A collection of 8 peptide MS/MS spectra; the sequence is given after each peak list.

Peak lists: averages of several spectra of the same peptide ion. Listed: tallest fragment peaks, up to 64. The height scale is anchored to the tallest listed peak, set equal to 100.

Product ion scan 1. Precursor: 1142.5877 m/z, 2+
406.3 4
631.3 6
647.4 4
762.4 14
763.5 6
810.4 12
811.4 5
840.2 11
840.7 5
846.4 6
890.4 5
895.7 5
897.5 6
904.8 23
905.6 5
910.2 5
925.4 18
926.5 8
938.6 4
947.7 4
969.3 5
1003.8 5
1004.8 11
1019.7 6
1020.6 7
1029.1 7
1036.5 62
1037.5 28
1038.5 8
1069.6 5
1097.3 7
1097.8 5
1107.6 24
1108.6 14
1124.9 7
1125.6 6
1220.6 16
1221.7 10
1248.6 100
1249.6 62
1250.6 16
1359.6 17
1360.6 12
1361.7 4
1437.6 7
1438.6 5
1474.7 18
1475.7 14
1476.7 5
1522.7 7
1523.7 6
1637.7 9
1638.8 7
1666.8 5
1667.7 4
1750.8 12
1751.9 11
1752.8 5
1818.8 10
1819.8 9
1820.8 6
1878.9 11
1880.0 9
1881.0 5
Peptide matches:
* LYAEERYPILPEYLQC[Carbamidomethyl]VK - 99%
Calculated mass: 2283.1609 Da
Protein's organism: Gallus gallus
Peak annotations:
406.3 4 y3+
631.3 6 ?
647.4 4 y5+
762.4 14 b6+
763.5 6 b6+ isotope
810.4 12 y6+
811.4 5 y6+ isotope
840.2 11 y13++
840.7 5 ?
846.4 6 ?
890.4 5 ?
895.7 5 ?
897.5 6 a7+
904.8 23 y14++
905.6 5 ?
910.2 5 ?
925.4 18 b7+
926.5 8 b7+ isotope
938.6 4 ?
947.7 4 ?
969.3 5 ?
1003.8 5 ?
1004.8 11 y16++
1019.7 6 ?
1020.6 7 ?
1029.1 7 ?
1036.5 62 y8+
1037.5 28 y8+ isotope
1038.5 8 ?
1069.6 5 b17++
1097.3 7 ?
1097.8 5 ?
1107.6 24 a9+
1108.6 14 ?
1124.9 7 ?
1125.6 6 ?
1220.6 16 a10+
1221.7 10 ?
1248.6 100 b10+
1249.6 62 b10+ isotope
1250.6 16 ?
1359.6 17 y11+
1360.6 12 y11+ isotope
1361.7 4 ?
1437.6 7 ?
1438.6 5 ?
1474.7 18 b12+
1475.7 14 b12+ isotope
1476.7 5 ?
1522.7 7 y12+
1523.7 6 y12+ isotope
1637.7 9 b13+
1638.8 7 b13+ isotope
1666.8 5 ?
1667.7 4 ?
1750.8 12 b14+
1751.9 11 b14+ isotope
1752.8 5 ?
1818.8 10 ?
1819.8 9 ?
1820.8 6 ?
1878.9 11 b15+
1880.0 9 b15+ isotope
1881.0 5 ?

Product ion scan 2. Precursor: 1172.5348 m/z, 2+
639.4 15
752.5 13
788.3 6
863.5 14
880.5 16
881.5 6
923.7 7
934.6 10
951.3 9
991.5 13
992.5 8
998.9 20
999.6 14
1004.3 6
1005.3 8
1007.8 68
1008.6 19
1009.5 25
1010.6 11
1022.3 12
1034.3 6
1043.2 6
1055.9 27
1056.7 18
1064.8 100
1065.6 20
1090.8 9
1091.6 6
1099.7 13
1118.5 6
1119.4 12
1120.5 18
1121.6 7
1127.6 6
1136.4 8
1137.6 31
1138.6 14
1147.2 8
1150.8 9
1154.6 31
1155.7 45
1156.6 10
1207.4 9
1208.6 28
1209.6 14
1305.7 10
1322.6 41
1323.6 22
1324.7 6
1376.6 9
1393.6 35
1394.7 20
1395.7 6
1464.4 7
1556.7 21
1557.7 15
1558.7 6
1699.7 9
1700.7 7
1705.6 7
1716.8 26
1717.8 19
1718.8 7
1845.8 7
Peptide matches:
* TDNPAEC[Carbamidomethyl]YANAQEQLNQHIK - 99%
Calculated mass: 2343.0550 Da
Protein's organism: Gallus gallus
Peak annotations:
639.4 15 y5+
752.5 13 y6+
788.3 6 b7+
863.5 14 y7-NH3+
880.5 16 y7+
881.5 6 y7+ isotope
923.7 7 ?
934.6 10 ?
951.3 9 b8+
991.5 13 y8-H2O+
992.5 8 ?
998.9 20 ?
999.6 14 ?
1004.3 6 b9-H2O+
1005.3 8 b9-NH3+
1007.8 68 y17++
1008.6 19 ?
1009.5 25 y8+
1010.6 11 y8+ isotope
1022.3 12 b9+
1034.3 6 ?
1043.2 6 ?
1055.9 27 ?
1056.7 18 ?
1064.8 100 y18++
1065.6 20 ?
1090.8 9 ?
1091.6 6 ?
1099.7 13 ?
1118.5 6 b10-H2O+
1119.4 12 b10-NH3+
1120.5 18 y9-NH3+
1121.6 7 y9-NH3+ isotope
1127.6 6 ?
1136.4 8 b10+
1137.6 31 y9+
1138.6 14 y9+ isotope
1147.2 8 ?
1150.8 9 ?
1154.6 31 ?
1155.7 45 ?
1156.6 10 ?
1207.4 9 b11+
1208.6 28 y10+
1209.6 14 y10+ isotope
1305.7 10 y11-NH3+
1322.6 41 y11+
1323.6 22 y11+ isotope
1324.7 6 ?
1376.6 9 y12-NH3+
1393.6 35 y12+
1394.7 20 y12+ isotope
1395.7 6 ?
1464.4 7 b13+
1556.7 21 y13+
1557.7 15 y13+ isotope
1558.7 6 ?
1699.7 9 y14-NH3+
1700.7 7 y14-NH3+ isotope
1705.6 7 b15+
1716.8 26 y14+
1717.8 19 y14+ isotope
1718.8 7 ?
1845.8 7 y15+

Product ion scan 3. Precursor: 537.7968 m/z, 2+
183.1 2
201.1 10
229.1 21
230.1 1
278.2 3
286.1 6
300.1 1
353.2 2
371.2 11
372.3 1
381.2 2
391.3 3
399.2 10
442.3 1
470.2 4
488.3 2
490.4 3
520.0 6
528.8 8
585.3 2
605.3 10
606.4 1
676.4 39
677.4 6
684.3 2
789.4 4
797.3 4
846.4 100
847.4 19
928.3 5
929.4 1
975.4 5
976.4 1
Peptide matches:
* VEGLADVIMK - 99%
Calculated mass: 1073.5791 Da
Protein's organism: Gallus gallus
Peak annotations:
183.1 2 ?
201.1 10 a2+
229.1 21 b2+
230.1 1 ?
278.2 3 y2+
286.1 6 b3+
300.1 1 ?
353.2 2 ?
371.2 11 a4+
372.3 1 ?
381.2 2 b4-H2O+
391.3 3 y3+
399.2 10 b4+
442.3 1 ?
470.2 4 b5+
488.3 2 y9++
490.4 3 y4+
520.0 6 ?
528.8 8 precursor-H2O++
585.3 2 b6+
605.3 10 y5+
606.4 1 y5+ isotope
676.4 39 y6+
677.4 6 y6+ isotope
684.3 2 b7+
789.4 4 y7+
797.3 4 b8+
846.4 100 y8+
847.4 19 y8+ isotope
928.3 5 b9+
929.4 1 b9+ isotope
975.4 5 y9+
976.4 1 y9+ isotope

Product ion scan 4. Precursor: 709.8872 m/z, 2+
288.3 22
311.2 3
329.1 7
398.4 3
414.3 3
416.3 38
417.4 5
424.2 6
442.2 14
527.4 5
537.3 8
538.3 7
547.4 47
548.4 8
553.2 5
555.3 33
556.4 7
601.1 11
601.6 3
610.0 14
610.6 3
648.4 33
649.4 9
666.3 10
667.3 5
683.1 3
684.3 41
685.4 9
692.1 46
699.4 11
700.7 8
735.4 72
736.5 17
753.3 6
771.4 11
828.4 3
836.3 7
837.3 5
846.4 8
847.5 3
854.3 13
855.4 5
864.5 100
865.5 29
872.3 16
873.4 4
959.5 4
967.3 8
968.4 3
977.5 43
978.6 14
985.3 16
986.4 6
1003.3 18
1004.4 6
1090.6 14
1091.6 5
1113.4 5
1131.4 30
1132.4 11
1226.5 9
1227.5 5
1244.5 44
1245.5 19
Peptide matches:
* LSQLLESTMQIR - 99%
Calculated mass: 1417.7599 Da
Protein's organism: Gallus gallus
Peak annotations:
288.3 22 y2+
311.2 3 b3-H2O+
329.1 7 b3+
398.4 3 ?
414.3 3 a4+
416.3 38 y3+
417.4 5 y3+ isotope
424.2 6 b4-H2O+
442.2 14 b4+
527.4 5 a5+
537.3 8 b5-H2O+
538.3 7 ?
547.4 47 y4+
548.4 8 y4+ isotope
553.2 5 ?
555.3 33 b5+
556.4 7 b5+ isotope
601.1 11 ?
601.6 3 ?
610.0 14 y10++
610.6 3 ?
648.4 33 y5+
649.4 9 y5+ isotope
666.3 10 b6-H2O+
667.3 5 ?
683.1 3 ?
684.3 41 b6+
685.4 9 b6+ isotope
692.1 46 ?
699.4 11 ?
700.7 8 ?
735.4 72 y6+
736.5 17 y6+ isotope
753.3 6 b7-H2O+
771.4 11 b7+
828.4 3 ?
836.3 7 ?
837.3 5 ?
846.4 8 y7-H2O+
847.5 3 ?
854.3 13 ?
855.4 5 ?
864.5 100 y7+
865.5 29 y7+ isotope
872.3 16 b8+
873.4 4 b8+ isotope
959.5 4 y8-H2O+
967.3 8 ?
968.4 3 ?
977.5 43 y8+
978.6 14 y8+ isotope
985.3 16 ?
986.4 6 ?
1003.3 18 b9+
1004.4 6 b9+ isotope
1090.6 14 y9+
1091.6 5 y9+ isotope
1113.4 5 ?
1131.4 30 b10+
1132.4 11 b10+ isotope
1226.5 9 b11-H2O+
1227.5 5 ?
1244.5 44 b11+
1245.5 19 b11+ isotope

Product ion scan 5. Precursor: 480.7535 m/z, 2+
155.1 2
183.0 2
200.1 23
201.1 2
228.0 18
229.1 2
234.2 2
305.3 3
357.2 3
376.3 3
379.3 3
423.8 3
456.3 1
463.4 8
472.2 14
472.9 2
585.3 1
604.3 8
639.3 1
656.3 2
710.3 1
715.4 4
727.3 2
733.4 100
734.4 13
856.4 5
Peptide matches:
* NIEDLAASK - 99%
Calculated mass: 959.4924 Da
Protein's organism: Gallus gallus
Peak annotations:
155.1 2 ?
183.0 2 ?
200.1 23 a2+
201.1 2 ?
228.0 18 b2+
229.1 2 ?
234.2 2 y2+
305.3 3 y3+
357.2 3 b3+
376.3 3 y4+
379.3 3 ?
423.8 3 y8++
456.3 1 ?
463.4 8 ?
472.2 14 b4+
472.9 2 ?
585.3 1 b5+
604.3 8 y6+
639.3 1 b6-NH3+
656.3 2 b6+
710.3 1 b7-NH3+
715.4 4 y7-H2O+
727.3 2 ?
733.4 100 y7+
734.4 13 y7+ isotope
856.4 5 ?

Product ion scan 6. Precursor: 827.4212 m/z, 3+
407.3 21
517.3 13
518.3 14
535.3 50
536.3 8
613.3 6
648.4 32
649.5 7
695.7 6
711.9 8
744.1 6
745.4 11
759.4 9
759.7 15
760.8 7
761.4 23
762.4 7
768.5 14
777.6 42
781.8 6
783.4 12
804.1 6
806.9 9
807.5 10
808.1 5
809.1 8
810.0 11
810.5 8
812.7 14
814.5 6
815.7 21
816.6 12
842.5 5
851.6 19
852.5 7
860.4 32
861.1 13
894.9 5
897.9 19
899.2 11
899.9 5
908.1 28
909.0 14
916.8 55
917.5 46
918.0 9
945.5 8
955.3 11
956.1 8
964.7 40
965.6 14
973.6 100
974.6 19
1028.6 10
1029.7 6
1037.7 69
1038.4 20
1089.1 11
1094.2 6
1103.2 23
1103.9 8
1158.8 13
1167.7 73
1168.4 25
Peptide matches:
* NAHTYNIEGTSYALLALLQMEK - 90%
Calculated mass: 2479.2417 Da
Peak annotations:
407.3 21 y3+
517.3 13 y4-H2O+
518.3 14 y4-NH3+
535.3 50 y4+
536.3 8 y4+ isotope
613.3 6 ?
648.4 32 y5+
649.5 7 y5+ isotope
695.7 6 ?
711.9 8 b13++
744.1 6 ?
745.4 11 ?
759.4 9 b14-H2O++
759.7 15 ?
760.8 7 ?
761.4 23 y6+
762.4 7 y6+ isotope
768.5 14 b14++
777.6 42 ?
781.8 6 ?
783.4 12 ?
804.1 6 ?
806.9 9 ?
807.5 10 ?
808.1 5 ?
809.1 8 ?
810.0 11 ?
810.5 8 ?
812.7 14 ?
814.5 6 ?
815.7 21 ?
816.6 12 ?
842.5 5 ?
851.6 19 b16-H2O++
852.5 7 ?
860.4 32 b16++
861.1 13 ?
894.9 5 ?
897.9 19 ?
899.2 11 ?
899.9 5 ?
908.1 28 b17-H2O++
909.0 14 ?
916.8 55 b17++
917.5 46 ?
918.0 9 ?
945.5 8 y8+
955.3 11 ?
956.1 8 ?
964.7 40 b18-H2O++
965.6 14 ?
973.6 100 b18++
974.6 19 ?
1028.6 10 ?
1029.7 6 ?
1037.7 69 b19++
1038.4 20 ?
1089.1 11 ?
1094.2 6 b20-H2O++
1103.2 23 b20++
1103.9 8 ?
1158.8 13 b21-H2O++
1167.7 73 b21++
1168.4 25 ?

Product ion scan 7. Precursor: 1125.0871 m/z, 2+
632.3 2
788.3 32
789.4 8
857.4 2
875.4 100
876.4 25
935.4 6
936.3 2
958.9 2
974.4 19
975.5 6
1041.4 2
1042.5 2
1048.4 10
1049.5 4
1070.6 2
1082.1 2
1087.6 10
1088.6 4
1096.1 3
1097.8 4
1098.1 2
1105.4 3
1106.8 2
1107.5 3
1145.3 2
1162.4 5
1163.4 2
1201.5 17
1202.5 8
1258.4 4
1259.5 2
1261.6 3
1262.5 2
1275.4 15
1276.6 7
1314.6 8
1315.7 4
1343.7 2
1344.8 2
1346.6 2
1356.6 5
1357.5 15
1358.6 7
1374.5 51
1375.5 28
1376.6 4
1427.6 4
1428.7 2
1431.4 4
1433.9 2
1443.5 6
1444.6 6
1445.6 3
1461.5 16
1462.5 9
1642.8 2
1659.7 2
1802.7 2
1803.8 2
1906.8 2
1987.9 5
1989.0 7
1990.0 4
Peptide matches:
* YAVIC[Carbamidomethyl]SQLLNLVSPTC[Carbamidomethyl]SVPK - 99%
Calculated mass: 2248.1596 Da
Protein's organism: Gallus gallus
Peak annotations:
632.3 2 ?
788.3 32 y7+
789.4 8 y7+ isotope
857.4 2 ?
875.4 100 y8+
876.4 25 y8+ isotope
935.4 6 b8+
936.3 2 b8+ isotope
958.9 2 ?
974.4 19 y9+
975.5 6 y9+ isotope
1041.4 2 ?
1042.5 2 ?
1048.4 10 b9+
1049.5 4 b9+ isotope
1070.6 2 y10-NH3+
1082.1 2 ?
1087.6 10 y10+
1088.6 4 y10+ isotope
1096.1 3 ?
1097.8 4 ?
1098.1 2 ?
1105.4 3 ?
1106.8 2 ?
1107.5 3 ?
1145.3 2 ?
1162.4 5 b10+
1163.4 2 b10+ isotope
1201.5 17 y11+
1202.5 8 y11+ isotope
1258.4 4 ?
1259.5 2 ?
1261.6 3 ?
1262.5 2 ?
1275.4 15 b11+
1276.6 7 b11+ isotope
1314.6 8 y12+
1315.7 4 y12+ isotope
1343.7 2 ?
1344.8 2 ?
1346.6 2 ?
1356.6 5 b12-H2O+
1357.5 15 b12-NH3+
1358.6 7 b12-NH3+ isotope
1374.5 51 b12+
1375.5 28 b12+ isotope
1376.6 4 ?
1427.6 4 y13+
1428.7 2 y13+ isotope
1431.4 4 ?
1433.9 2 ?
1443.5 6 ?
1444.6 6 b13-NH3+
1445.6 3 b13-NH3+ isotope
1461.5 16 b13+
1462.5 9 b13+ isotope
1642.8 2 ?
1659.7 2 b15+
1802.7 2 ?
1803.8 2 ?
1906.8 2 b17+
1987.9 5 b18-H2O+
1989.0 7 b18-NH3+
1990.0 4 b18-NH3+ isotope

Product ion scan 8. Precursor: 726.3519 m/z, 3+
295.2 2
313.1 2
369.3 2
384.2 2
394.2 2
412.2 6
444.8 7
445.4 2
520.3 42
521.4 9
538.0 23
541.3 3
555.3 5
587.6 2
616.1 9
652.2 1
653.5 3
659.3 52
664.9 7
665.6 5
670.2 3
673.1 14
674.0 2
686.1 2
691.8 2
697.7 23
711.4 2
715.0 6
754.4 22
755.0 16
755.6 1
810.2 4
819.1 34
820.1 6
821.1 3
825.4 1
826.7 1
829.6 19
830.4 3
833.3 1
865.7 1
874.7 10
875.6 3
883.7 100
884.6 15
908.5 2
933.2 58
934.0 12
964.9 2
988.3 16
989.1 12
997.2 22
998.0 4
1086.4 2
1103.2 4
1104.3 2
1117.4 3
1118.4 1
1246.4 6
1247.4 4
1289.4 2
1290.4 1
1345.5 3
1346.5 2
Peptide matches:
* SPQVEEYNGVWPRDPFTR - 99%
Calculated mass: 2176.0338 Da
Protein's organism: Gallus gallus
Peak annotations:
295.2 2 ?
313.1 2 ?
369.3 2 ?
384.2 2 a4+
394.2 2 ?
412.2 6 b4+
444.8 7 y7++
445.4 2 ?
520.3 42 y4+
521.4 9 y4+ isotope
538.0 23 y8++
541.3 3 b5+
555.3 5 ?
587.6 2 ?
616.1 9 y10++
652.2 1 ?
653.5 3 ?
659.3 52 ?
664.9 7 ?
665.6 5 ?
670.2 3 b6+
673.1 14 y11++
674.0 2 ?
686.1 2 ?
691.8 2 ?
697.7 23 y17+++
711.4 2 ?
715.0 6 ?
754.4 22 y12++
755.0 16 ?
755.6 1 ?
810.2 4 ?
819.1 34 y13++
820.1 6 ?
821.1 3 ?
825.4 1 ?
826.7 1 ?
829.6 19 b14++
830.4 3 ?
833.3 1 ?
865.7 1 ?
874.7 10 y14-H2O++
875.6 3 ?
883.7 100 y14++
884.6 15 ?
908.5 2 ?
933.2 58 y15++
934.0 12 ?
964.9 2 ?
988.3 16 y16-H2O++ or y16-NH3++
989.1 12 ?
997.2 22 y16++
998.0 4 ?
1086.4 2 ?
1103.2 4 ?
1104.3 2 ?
1117.4 3 ?
1118.4 1 ?
1246.4 6 ?
1247.4 4 ?
1289.4 2 b11+
1290.4 1 b11+ isotope
1345.5 3 ?
1346.5 2 ?

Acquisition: Species: Gallus gallus. MS/MS fragmentation: CID. Fragment masses are of low resolution, good to about 0.5 m/z.